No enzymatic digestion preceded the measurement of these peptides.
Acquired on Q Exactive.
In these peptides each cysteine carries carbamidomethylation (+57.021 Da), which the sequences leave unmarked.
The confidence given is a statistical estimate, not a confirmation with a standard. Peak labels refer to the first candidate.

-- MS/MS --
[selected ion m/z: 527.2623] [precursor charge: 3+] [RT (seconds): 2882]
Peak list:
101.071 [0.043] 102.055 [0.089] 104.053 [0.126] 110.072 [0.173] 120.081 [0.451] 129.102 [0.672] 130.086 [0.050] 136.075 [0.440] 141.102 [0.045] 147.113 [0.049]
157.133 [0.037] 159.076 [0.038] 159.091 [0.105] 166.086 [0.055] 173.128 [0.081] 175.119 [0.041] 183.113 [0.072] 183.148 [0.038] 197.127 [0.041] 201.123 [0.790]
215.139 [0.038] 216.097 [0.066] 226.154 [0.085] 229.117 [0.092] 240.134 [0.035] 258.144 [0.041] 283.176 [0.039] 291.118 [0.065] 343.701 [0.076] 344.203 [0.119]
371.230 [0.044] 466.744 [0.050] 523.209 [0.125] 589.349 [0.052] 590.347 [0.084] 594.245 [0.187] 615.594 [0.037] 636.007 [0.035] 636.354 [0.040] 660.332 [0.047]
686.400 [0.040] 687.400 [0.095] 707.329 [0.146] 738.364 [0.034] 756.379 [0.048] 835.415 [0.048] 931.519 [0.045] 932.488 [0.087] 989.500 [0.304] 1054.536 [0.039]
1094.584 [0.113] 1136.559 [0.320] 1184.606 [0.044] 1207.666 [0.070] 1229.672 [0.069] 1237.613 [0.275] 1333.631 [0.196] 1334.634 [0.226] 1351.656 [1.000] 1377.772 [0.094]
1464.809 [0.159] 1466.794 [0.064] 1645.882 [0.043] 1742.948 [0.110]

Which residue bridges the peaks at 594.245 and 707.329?
The gap amounts to 113.084; the matching residue is leucine or isoleucine (L/I) at residue mass 113.084.

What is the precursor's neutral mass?
Using (m/z − 1.00728) × 3, the mass is 1578.765 Da.

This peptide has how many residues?
14 residues long.

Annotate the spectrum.
- y1+ +R, 175.12
- y4+ +GMC, 523.21
- y5+ +A, 594.25
- y6+ +I, 707.33
- y7+ +K, 835.42
- y8+ +P, 932.49
- y8++, 466.74
- y9+ +G, 989.50
- y10+ +F, 1136.56
- y11+ +T, 1237.61
- y12+ +N, 1351.66
- b2+ +DL, 229.12
- y12-H2O+, 1333.63
- y12-NH3+, 1334.63
- a2+, 201.12
- int. NT, 216.10
- int. PK, 226.15
- int. GPK, 283.18
- M immonium, 104.05
- F immonium, 120.08

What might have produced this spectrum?
DLNTFGPKIAGMCR
Assignment confidence: 0.99

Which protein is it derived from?
Gastrokine-1 (Gkn1, Q9CR36), residues 128 to 141.

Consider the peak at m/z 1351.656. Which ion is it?
That peak, m/z 1351.656, is y12+: the last 12 residues (NTFGPKIAGMCR), charge 1+.

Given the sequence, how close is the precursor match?
m/z (calc) = 527.2622; error = +0.3 ppm.

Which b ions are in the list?
b2.